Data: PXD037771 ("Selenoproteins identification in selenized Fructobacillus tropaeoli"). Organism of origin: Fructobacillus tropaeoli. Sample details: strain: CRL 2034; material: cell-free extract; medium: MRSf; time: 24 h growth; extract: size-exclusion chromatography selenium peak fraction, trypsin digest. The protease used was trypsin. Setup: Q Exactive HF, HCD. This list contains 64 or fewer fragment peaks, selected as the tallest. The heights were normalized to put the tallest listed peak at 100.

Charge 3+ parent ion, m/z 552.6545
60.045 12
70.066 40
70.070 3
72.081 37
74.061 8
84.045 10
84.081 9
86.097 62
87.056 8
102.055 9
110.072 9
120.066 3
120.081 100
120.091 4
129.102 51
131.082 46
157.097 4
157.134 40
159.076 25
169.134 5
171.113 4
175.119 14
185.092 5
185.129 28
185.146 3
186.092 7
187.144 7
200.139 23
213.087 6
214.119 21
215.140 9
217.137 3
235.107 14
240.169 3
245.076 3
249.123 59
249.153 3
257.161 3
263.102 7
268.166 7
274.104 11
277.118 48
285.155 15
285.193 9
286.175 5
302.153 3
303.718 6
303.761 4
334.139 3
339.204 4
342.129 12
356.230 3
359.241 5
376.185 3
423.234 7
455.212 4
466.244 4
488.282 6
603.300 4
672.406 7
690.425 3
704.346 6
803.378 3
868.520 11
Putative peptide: FEVGGVAKPVALEALR
Confidence: 50%
Alternatives: nothing close
Observed mass: 1654.942 Da
Fragment ions:
ion	m/z
immonium P	70.066
immonium V	72.081
immonium E-H2O	84.045
immonium K-NH3	84.081
immonium L/I	86.097
immonium E	102.055
immonium F	120.081
int VG-CO	129.102
int VG	157.097
int AL-CO	157.134
int VA	171.113
y(1)	175.119
int AL	185.129
int AK	200.139
int VGG	214.119
a(2)	249.123
int PVA	268.166
b(2)	277.118
int GGVA	285.155
int GVAK	356.230
y(3)	359.241
b(3)	376.185
y(4)	488.282
y(6)	672.406
y(14)++	690.425
y(8)	868.520